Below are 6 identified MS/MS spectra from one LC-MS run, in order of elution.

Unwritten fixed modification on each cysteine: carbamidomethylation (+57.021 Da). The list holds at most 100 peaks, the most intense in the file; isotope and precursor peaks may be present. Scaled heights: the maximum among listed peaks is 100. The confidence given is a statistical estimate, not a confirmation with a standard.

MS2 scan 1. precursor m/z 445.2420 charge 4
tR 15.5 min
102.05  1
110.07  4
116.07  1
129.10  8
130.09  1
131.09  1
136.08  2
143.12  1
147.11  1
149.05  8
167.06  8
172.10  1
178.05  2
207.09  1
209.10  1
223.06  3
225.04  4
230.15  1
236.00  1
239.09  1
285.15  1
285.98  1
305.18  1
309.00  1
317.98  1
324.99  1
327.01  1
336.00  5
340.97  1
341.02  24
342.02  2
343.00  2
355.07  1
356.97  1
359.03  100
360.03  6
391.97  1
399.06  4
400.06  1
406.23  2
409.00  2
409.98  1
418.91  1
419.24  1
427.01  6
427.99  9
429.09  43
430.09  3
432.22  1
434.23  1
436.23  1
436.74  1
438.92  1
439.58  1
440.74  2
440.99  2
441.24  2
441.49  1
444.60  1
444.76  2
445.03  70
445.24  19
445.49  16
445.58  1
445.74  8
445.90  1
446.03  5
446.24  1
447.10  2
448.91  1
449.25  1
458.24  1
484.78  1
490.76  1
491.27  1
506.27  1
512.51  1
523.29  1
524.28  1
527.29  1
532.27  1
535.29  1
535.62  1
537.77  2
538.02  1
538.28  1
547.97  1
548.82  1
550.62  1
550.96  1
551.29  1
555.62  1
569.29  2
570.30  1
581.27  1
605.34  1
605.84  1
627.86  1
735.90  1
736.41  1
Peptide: HAVSEGTKAVTKYTSAK (fairly high, 90%)
Monoisotopic mass: 1776.9370 Da
Matched intensity: 19%
Fragment annotation:
- 102.05: immonium E
- 110.07: immonium H
- 129.10: y1-H2O
- 130.09: y1-NH3
- 136.08: immonium Y
- 147.11: y1
- 209.10: b2
- 285.15: y5++
- 305.18: y3
- 406.23: y4
- 418.91: y12+++
- 419.24: y12+++ iso1
- 432.22: b9-H2O++
- 440.74: p-H2O++++
- 440.99: p-NH3++++
- 441.24: p-NH3++++ iso1
- 441.49: p-NH3++++ iso2
- 445.24: p++++
- 445.49: p++++ iso1
- 445.74: p++++ iso2
- 458.24: b13+++
- 484.78: y9++
- 490.76: b10++
- 532.27: b11-H2O++
- 548.82: y10++
- 569.29: y5
- 570.30: y5 iso1
- 581.27: b6
- 605.34: b12++
- 605.84: b12++ iso1
- 627.86: y12++
- 735.90: y14++
- 736.41: y14++ iso1

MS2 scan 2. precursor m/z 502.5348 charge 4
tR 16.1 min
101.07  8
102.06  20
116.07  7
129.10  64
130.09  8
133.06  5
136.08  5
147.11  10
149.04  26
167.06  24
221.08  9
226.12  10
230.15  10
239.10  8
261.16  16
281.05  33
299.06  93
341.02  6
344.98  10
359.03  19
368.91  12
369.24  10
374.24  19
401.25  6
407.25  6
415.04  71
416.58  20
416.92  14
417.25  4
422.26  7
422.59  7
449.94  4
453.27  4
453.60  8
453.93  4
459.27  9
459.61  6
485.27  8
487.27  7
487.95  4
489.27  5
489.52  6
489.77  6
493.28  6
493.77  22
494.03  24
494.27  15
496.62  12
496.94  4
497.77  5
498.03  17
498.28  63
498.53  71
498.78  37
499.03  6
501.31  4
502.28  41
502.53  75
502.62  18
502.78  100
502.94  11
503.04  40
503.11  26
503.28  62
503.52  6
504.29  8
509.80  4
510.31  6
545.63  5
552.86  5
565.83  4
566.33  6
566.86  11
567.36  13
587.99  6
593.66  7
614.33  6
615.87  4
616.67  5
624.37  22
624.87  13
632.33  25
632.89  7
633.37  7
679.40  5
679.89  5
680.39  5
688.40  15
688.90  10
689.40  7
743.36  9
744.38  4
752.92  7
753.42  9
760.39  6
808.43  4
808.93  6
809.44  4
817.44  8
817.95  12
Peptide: TKKIKEKYIDQEELNK (high, 99%)
Monoisotopic mass: 2006.1048 Da
Matched intensity: 57%
Fragment annotation:
- 101.07: immonium Q
- 102.06: immonium E
- 129.10: y1-H2O
- 130.09: y1-NH3
- 136.08: immonium Y
- 147.11: y1
- 230.15: b2
- 261.16: y2
- 374.24: y3
- 416.58: b10+++
- 416.92: b10+++ iso1
- 417.25: b10+++ iso2
- 459.27: b11+++
- 459.61: b11+++ iso1
- 485.27: y4-H2O
- 498.03: p-H2O++++
- 498.28: p-NH3++++
- 498.53: p-NH3++++ iso1
- 498.78: p-NH3++++ iso2
- 499.03: p-NH3++++ iso3
- 502.53: p++++
- 502.78: p++++ iso1
- 503.04: p++++ iso2
- 503.28: p++++ iso3
- 510.31: b8++
- 566.86: b9++
- 567.36: b9++ iso1
- 615.87: b10-NH3++
- 624.37: b10++
- 624.87: b10++ iso1
- 632.33: y5
- 679.40: b11-H2O++
- 679.89: b11-NH3++
- 680.39: b11-NH3++ iso1
- 688.40: b11++
- 688.90: b11++ iso1
- 689.40: b11++ iso2
- 743.36: y6-NH3
- 752.92: b12++
- 753.42: b12++ iso1
- 760.39: y6
- 808.43: b13-H2O++
- 808.93: b13-NH3++
- 809.44: b13-NH3++ iso1
- 817.44: b13++
- 817.95: b13++ iso1

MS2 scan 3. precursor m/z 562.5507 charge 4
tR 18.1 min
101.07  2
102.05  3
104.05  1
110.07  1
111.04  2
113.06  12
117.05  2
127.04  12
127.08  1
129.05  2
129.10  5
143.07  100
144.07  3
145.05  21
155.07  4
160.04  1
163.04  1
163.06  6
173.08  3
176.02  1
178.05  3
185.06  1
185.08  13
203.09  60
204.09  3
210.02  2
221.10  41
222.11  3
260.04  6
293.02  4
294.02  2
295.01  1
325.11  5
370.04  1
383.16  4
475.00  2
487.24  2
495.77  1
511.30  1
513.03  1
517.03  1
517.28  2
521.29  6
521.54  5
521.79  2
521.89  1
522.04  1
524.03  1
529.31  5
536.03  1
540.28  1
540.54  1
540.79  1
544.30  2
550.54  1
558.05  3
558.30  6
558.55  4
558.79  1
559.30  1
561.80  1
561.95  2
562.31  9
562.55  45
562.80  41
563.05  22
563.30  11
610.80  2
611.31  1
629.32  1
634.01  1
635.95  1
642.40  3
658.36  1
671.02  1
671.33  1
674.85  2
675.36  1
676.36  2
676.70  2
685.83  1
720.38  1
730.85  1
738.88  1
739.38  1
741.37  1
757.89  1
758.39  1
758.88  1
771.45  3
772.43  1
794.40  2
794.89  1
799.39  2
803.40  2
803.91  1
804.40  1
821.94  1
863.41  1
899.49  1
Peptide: RVVSSIEQKTEGAEKKQQMA (fairly high, 90%)
Monoisotopic mass: 2246.1689 Da
Matched intensity: 31%
Fragment annotation:
- 101.07: immonium Q
- 102.05: immonium E
- 104.05: immonium M
- 487.24: y9-NH3++
- 511.30: b5-H2O
- 529.31: b5
- 558.05: p-H2O++++
- 558.30: p-NH3++++
- 558.55: p-NH3++++ iso1
- 558.79: p-NH3++++ iso2
- 562.55: p++++
- 562.80: p++++ iso1
- 563.05: p++++ iso2
- 563.30: p++++ iso3
- 610.80: y11++
- 611.31: y11++ iso1
- 642.40: b6
- 674.85: y12++
- 676.36: b18+++
- 676.70: b18+++ iso1
- 738.88: y13++
- 739.38: y13++ iso1
- 757.89: b14++
- 758.39: b14++ iso1
- 771.45: b7
- 794.40: y14-H2O++
- 794.89: y14-NH3++
- 803.40: y14++
- 821.94: b15++
- 899.49: b8

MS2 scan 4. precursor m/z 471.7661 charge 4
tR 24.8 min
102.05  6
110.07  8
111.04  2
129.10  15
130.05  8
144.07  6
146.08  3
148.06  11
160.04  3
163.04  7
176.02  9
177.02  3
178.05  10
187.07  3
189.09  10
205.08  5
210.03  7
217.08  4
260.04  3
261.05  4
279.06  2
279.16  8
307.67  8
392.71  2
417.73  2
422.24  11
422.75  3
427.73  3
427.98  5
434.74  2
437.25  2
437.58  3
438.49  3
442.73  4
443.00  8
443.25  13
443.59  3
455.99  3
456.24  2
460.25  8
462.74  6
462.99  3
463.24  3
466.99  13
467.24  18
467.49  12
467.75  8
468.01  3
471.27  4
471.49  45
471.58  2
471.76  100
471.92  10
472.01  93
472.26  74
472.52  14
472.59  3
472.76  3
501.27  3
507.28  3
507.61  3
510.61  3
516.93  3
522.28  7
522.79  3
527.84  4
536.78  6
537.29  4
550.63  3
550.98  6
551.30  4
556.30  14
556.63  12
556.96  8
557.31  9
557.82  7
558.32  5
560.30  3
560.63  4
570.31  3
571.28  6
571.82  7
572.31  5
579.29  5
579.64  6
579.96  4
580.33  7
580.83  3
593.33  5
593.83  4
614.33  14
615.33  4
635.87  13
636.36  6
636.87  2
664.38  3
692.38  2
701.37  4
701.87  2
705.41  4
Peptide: DTSRSIIRNVKGPVREG (high, 99%)
Monoisotopic mass: 1883.0337 Da
Matched intensity: 49%
Fragment annotation:
- 102.05: immonium E
- 187.07: y2-H2O
- 189.09: a2
- 205.08: y2
- 217.08: b2
- 279.16: y5++
- 307.67: y6++
- 443.25: b12+++
- 443.59: b12+++ iso1
- 460.25: y4
- 471.76: p++++
- 472.01: p++++ iso1
- 472.26: p++++ iso2
- 472.52: p++++ iso3
- 522.28: b9++
- 557.31: y5
- 571.82: b10++
- 572.31: b10++ iso1
- 614.33: y6
- 615.33: y6 iso1
- 635.87: b11++
- 636.36: b11++ iso1
- 636.87: b11++ iso2
- 664.38: b12++

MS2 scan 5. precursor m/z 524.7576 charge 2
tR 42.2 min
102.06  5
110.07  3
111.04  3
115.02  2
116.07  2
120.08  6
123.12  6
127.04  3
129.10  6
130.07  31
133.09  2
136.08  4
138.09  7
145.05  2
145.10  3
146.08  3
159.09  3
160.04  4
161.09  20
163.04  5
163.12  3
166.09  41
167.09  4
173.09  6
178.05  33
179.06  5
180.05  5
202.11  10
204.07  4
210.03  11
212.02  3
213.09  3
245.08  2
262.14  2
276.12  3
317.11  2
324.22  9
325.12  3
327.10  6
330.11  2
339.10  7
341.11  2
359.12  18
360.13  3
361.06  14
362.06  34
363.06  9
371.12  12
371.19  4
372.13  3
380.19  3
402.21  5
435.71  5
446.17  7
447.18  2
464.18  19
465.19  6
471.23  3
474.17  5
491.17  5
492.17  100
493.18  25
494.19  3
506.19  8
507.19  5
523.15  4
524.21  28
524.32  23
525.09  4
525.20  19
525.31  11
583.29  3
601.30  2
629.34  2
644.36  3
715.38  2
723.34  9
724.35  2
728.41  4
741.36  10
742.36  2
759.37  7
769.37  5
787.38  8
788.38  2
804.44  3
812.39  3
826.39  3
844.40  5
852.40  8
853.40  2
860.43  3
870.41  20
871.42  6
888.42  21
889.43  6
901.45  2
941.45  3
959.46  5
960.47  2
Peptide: EDLRSWTAA (high, 99%)
Monoisotopic mass: 1047.4985 Da
Matched intensity: 16%
Fragment annotation:
- 102.06: a1
- 159.09: immonium W
- 161.09: y2
- 245.08: b2
- 262.14: y3
- 435.71: b7-H2O++
- 471.23: b8-H2O++
- 583.29: b5-H2O
- 601.30: b5
- 769.37: b6-H2O
- 787.38: b6
- 788.38: b6 iso1
- 804.44: y7
- 860.43: a7
- 870.41: b7-H2O
- 871.42: b7-H2O iso1
- 888.42: b7
- 889.43: b7 iso1
- 901.45: y8-H2O
- 941.45: b8-H2O
- 959.46: b8
- 960.47: b8 iso1

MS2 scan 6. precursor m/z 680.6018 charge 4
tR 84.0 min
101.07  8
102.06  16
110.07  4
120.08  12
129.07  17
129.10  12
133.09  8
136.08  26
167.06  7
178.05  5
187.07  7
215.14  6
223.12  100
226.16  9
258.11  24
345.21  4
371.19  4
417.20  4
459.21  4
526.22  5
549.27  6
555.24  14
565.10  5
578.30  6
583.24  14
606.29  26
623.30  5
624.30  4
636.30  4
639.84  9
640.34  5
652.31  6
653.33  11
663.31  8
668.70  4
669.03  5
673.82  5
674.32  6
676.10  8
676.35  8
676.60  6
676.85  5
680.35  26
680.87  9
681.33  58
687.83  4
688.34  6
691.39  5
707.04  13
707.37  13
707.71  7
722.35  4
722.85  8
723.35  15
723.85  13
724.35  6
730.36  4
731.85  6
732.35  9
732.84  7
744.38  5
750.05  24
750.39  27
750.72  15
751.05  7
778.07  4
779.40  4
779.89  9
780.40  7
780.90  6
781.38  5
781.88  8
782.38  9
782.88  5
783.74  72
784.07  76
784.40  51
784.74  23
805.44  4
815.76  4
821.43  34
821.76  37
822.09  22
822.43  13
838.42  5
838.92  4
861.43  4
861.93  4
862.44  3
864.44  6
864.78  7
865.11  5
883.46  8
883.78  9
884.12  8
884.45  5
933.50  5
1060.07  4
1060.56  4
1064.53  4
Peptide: AGELTEDEVERVITIMQNPRQYK (high, 99%)
Monoisotopic mass: 2718.3647 Da
Matched intensity: 56%
Fragment annotation:
- 101.07: a2
- 102.06: immonium E
- 129.07: b2
- 129.10: y1-H2O
- 136.08: immonium Y
- 187.07: GE internal
- 215.14: LT internal
- 258.11: b3
- 371.19: b4
- 459.21: LTED internal
- 606.29: b11-H2O++
- 639.84: y10++
- 640.34: y10++ iso1
- 668.70: y16+++
- 669.03: y16+++ iso1
- 676.10: p-H2O++++
- 676.35: p-NH3++++
- 676.60: p-NH3++++ iso1
- 676.85: p-NH3++++ iso2
- 691.39: y5
- 707.04: y17+++
- 707.37: y17+++ iso1
- 707.71: y17+++ iso2
- 750.05: y18+++
- 750.39: y18+++ iso1
- 750.72: y18+++ iso2
- 751.05: y18+++ iso3
- 783.74: y19+++
- 784.07: y19+++ iso1
- 784.40: y19+++ iso2
- 784.74: y19+++ iso3
- 805.44: y6
- 821.43: y20+++
- 821.76: y20+++ iso1
- 822.09: y20+++ iso2
- 822.43: y20+++ iso3
- 864.44: y21+++
- 864.78: y21+++ iso1
- 865.11: y21+++ iso2
- 883.46: y22+++
- 933.50: y7
- 1060.07: y17++
- 1064.53: y8

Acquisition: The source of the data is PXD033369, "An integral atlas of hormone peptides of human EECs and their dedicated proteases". This sample is of Homo sapiens origin. Lysates: urea lysis, methanol/chloroform peptide extraction; supernatants acidified. Reduction/alkylation, Oasis HLB SPE. Nano-LC C18 (Poroshell 50 cm), 95 min gradient, Orbitrap Exploris 480 DDA, stepped HCD. Conditions of this sample: genotype: CPE knockout. Proteolytic digestion was not part of the sample preparation. Instrument for these spectra: Orbitrap Exploris 480.